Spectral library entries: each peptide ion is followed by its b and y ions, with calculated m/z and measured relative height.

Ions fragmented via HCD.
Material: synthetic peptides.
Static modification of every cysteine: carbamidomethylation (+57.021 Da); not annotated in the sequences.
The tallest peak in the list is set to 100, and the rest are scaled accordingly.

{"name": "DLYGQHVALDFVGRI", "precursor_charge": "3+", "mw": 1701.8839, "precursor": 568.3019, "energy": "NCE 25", "peakList": [[132.102,3,"y1"],[229.118,23,"b2"],[296.184,3,"y5^2"],[345.224,14,"y3"],[392.182,3,"b3"],[410.240,1,"y7^2"],[442.717,4,"b8^2"],[444.293,12,"y4"],[499.259,1,"b9^2"],[556.772,2,"b10^2"],[563.822,7,"y10^2"],[591.361,14,"y5"],[627.851,1,"y11^2"],[656.362,30,"y12^2"],[706.388,14,"y6"],[714.321,1,"b6"],[737.894,100,"y13^2"],[813.389,1,"b7"],[819.472,6,"y7"],[884.426,8,"b8"],[890.509,8,"y8"],[989.578,4,"y9"],[997.510,2,"b9"],[1112.537,4,"b10"]]}

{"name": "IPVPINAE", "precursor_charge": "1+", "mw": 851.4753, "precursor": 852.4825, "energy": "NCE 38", "peakList": [[148.060,3,"y1"],[211.144,100,"b2"],[219.098,12,"y2"],[310.213,14,"b3"],[333.140,24,"y3"],[407.265,19,"b4"],[446.225,3,"y4"],[543.277,40,"y5"]]}

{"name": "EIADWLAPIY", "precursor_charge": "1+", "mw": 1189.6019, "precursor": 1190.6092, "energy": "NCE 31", "peakList": [[243.134,16,"b2"],[295.165,16,"y2"],[314.171,40,"b3"],[392.218,76,"y3"],[429.198,41,"b4"],[463.255,48,"y4"],[615.277,100,"b5"],[728.361,39,"b6"],[799.398,28,"b7"]]}

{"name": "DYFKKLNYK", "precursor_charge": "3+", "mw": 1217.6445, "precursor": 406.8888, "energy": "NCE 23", "peakList": [[147.113,2,"y1"],[279.098,10,"b2"],[397.250,17,"y6^2"],[424.219,5,"y3"],[470.784,100,"y7^2"],[537.303,5,"y4"],[552.316,12,"y8^2"],[665.398,10,"y5"]]}

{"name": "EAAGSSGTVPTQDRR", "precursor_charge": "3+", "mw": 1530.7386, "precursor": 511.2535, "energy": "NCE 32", "peakList": [[166.114,6,"y2^2"],[175.119,13,"y1"],[201.087,19,"b2"],[223.627,2,"y3^2"],[272.124,1,"b3"],[331.220,33,"y2"],[338.180,2,"y5^2"],[386.707,43,"y6^2"],[436.241,12,"y7^2"],[446.247,3,"y3"],[486.765,15,"y8^2"],[515.275,64,"y9^2"],[558.791,90,"y10^2"],[602.307,56,"y11^2"],[630.818,100,"y12^2"],[666.337,88,"y13^2"],[701.855,11,"y14^2"],[772.406,10,"y6"]]}

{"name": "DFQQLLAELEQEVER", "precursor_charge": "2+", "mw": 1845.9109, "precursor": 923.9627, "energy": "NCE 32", "peakList": [[175.119,18,"y1"],[263.103,18,"b2"],[304.162,7,"y2"],[391.161,27,"b3"],[403.230,9,"y3"],[519.220,30,"b4"],[532.273,10,"y4"],[632.304,26,"b5"],[660.331,18,"y5"],[745.388,8,"b6"],[789.374,31,"y6"],[816.425,7,"b7"],[902.458,40,"y7"],[1031.500,42,"y8"],[1102.537,100,"y9"],[1215.622,88,"y10"],[1328.706,32,"y11"],[1456.764,20,"y12"]]}

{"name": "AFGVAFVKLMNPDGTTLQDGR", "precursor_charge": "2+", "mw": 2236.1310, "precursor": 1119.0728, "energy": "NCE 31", "peakList": [[175.119,12,"y1"],[219.113,8,"b2"],[232.140,64,"y2"],[276.134,24,"b3"],[347.167,12,"y3"],[375.203,28,"b4"],[446.240,24,"b5"],[593.308,44,"b6"],[689.358,4,"y6"],[692.377,28,"b7"],[773.388,24,"y14^2"],[820.472,4,"b8"],[822.922,8,"y15^2"],[847.427,84,"y8"],[896.457,8,"y16^2"],[931.975,16,"y17^2"],[933.556,40,"b9"],[962.454,12,"y9"],[1010.020,16,"y19^2"],[1059.506,100,"y10"],[1064.596,28,"b10"],[1173.549,60,"y11"],[1178.639,28,"b11"],[1304.590,76,"y12"],[1390.719,12,"b13"],[1417.674,64,"y13"],[1545.769,40,"y14"],[1644.837,12,"y15"]]}

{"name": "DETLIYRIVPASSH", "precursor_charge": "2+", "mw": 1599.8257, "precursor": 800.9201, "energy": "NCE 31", "peakList": [[156.077,100,"y1"],[243.109,37,"y2"],[245.077,12,"b2"],[330.141,22,"y3"],[346.124,19,"b3"],[401.178,5,"y4"],[446.232,3,"b7^2"],[459.209,8,"b4"],[498.231,81,"y5"],[502.774,1,"b8^2"],[515.277,2,"y9^2"],[552.308,2,"b9^2"],[571.819,3,"y10^2"],[572.293,3,"b5"],[597.299,5,"y6"],[628.362,4,"y11^2"],[678.885,10,"y12^2"],[710.383,2,"y7"],[743.407,8,"y13^2"],[866.484,5,"y8"],[891.457,6,"b7"],[1004.541,12,"b8"],[1029.548,17,"y9"],[1103.609,59,"b9"],[1142.632,8,"y10"],[1255.716,4,"y11"],[1271.699,10,"b11"],[1356.763,3,"y12"],[1358.731,15,"b12"],[1445.763,26,"b13"]]}

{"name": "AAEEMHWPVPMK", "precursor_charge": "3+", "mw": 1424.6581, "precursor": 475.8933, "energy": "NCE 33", "peakList": [[143.081,33,"b2"],[147.113,49,"y1"],[188.107,2,"y3^2"],[272.124,2,"b3"],[278.153,16,"y2"],[375.206,100,"y3"],[447.736,6,"y7^2"],[474.274,5,"y4"],[513.257,6,"y8^2"],[571.327,26,"y5"],[577.778,3,"y9^2"],[642.299,7,"y10^2"],[669.266,4,"b6"],[677.818,9,"y11^2"],[757.407,17,"y6"],[894.465,7,"y7"],[1025.506,2,"y8"]]}

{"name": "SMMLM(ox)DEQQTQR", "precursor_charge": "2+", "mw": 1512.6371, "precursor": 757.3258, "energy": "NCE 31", "peakList": [[175.119,21,"y1"],[219.080,87,"b2"],[303.178,19,"y2"],[350.120,66,"b3"],[404.225,39,"y3"],[463.204,17,"b4"],[526.227,17,"y8^2"],[532.284,31,"y4"],[582.769,19,"y9^2"],[610.240,4,"b5"],[648.290,13,"y10^2"],[660.342,37,"y5"],[713.810,2,"y11^2"],[789.385,37,"y6"],[854.309,1,"b7"],[904.412,100,"y7"],[1051.447,73,"y8"],[1164.531,38,"y9"],[1295.572,17,"y10"]]}

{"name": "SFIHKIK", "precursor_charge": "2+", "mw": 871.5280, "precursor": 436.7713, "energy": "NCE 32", "peakList": [[147.113,37,"y1"],[235.108,70,"b2"],[260.197,21,"y2"],[263.179,17,"y4^2"],[319.721,25,"y5^2"],[348.192,3,"b3"],[388.292,49,"y3"],[393.255,16,"y6^2"],[485.251,16,"b4"],[525.351,100,"y4"],[613.346,22,"b5"],[638.435,69,"y5"],[726.430,11,"b6"],[785.503,4,"y6"]]}

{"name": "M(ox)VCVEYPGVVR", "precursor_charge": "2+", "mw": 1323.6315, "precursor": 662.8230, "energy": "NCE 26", "peakList": [[175.119,4,"y1"],[247.111,43,"b2"],[274.187,6,"y2"],[407.142,39,"b3"],[410.222,1,"y7^2"],[430.277,3,"y4"],[506.210,12,"b4"],[527.330,52,"y5"],[539.771,17,"y9^2"],[589.305,1,"y10^2"],[635.253,12,"b5"],[690.393,41,"y6"],[798.316,6,"b6"],[819.436,66,"y7"],[918.504,43,"y8"],[1051.459,1,"b9"],[1078.535,100,"y9"],[1177.603,6,"y10"]]}

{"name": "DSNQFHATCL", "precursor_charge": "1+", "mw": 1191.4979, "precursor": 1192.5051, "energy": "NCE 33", "peakList": [[203.066,4,"b2"],[292.133,10,"y2"],[317.109,6,"b3"],[393.180,7,"y3"],[445.168,50,"b4"],[464.217,3,"y4"],[592.236,46,"b5"],[601.276,68,"y5"],[729.295,100,"b6"],[748.345,15,"y6"],[800.332,74,"b7"],[876.403,4,"y7"],[901.380,31,"b8"],[990.446,3,"y8"],[1061.411,8,"b9"],[1077.478,4,"y9"]]}

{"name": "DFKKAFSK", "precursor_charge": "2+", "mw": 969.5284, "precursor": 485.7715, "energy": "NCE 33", "peakList": [[147.113,100,"y1"],[234.145,30,"y2"],[263.103,5,"b2"],[354.724,27,"y6^2"],[381.213,15,"y3"],[428.258,71,"y7^2"],[452.250,35,"y4"],[580.345,62,"y5"],[590.330,8,"b5"],[708.440,45,"y6"],[737.398,11,"b6"],[824.430,23,"b7"]]}